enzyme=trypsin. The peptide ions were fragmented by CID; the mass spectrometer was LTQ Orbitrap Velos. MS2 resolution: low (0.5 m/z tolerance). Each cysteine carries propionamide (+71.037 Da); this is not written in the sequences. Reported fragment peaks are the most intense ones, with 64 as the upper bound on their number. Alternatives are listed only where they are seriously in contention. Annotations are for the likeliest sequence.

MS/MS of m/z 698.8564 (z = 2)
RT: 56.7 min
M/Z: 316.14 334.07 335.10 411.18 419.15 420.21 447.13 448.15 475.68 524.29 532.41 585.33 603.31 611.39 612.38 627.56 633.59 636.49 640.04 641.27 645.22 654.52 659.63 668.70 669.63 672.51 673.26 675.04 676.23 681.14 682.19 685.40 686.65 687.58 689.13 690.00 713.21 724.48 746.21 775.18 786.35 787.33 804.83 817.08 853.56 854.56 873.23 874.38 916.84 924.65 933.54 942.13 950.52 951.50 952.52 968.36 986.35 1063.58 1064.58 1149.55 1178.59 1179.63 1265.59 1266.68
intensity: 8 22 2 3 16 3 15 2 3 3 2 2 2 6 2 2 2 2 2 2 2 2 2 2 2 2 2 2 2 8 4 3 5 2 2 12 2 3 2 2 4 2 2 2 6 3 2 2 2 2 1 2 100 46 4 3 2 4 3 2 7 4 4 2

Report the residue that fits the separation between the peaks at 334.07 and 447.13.
The spacing comes out at 113.06. That corresponds to leucine or isoleucine (L/I), residue mass 113.08.

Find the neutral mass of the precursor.
In daltons, 1395.698, from (m/z − 1.00728) × 2.

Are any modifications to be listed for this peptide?
No modification to report.

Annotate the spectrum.
ion	m/z
b3-H2O	316.14
b3	334.07
y3	411.18
a4	419.15
b4	447.13
b4 iso1	448.15
y8++	475.68
y4	524.29
y5	611.39
y5 iso1	612.38
b6	673.26
p-H2O++	690.00
y6	724.48
b7	786.35
b7 iso1	787.33
y7	853.56
y7 iso1	854.56
y8	950.52
y8 iso1	951.50
b9-H2O	968.36
b9	986.35
y9	1063.58
y9 iso1	1064.58
b10	1149.55
y10	1178.59
y10 iso1	1179.63
y11	1265.59
y11 iso1	1266.68

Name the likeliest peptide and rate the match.
1. MSDLPELSLYTK [firm, 99%]

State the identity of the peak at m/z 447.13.
mz=447.13; ion=b4; description=the first 4 residues (MSDL), charge 1+

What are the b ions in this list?
b3, b4, b6, b7, b9 and b10.

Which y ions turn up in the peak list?
y3, y4, y5, y6, y7, y8, y9, y10 and y11.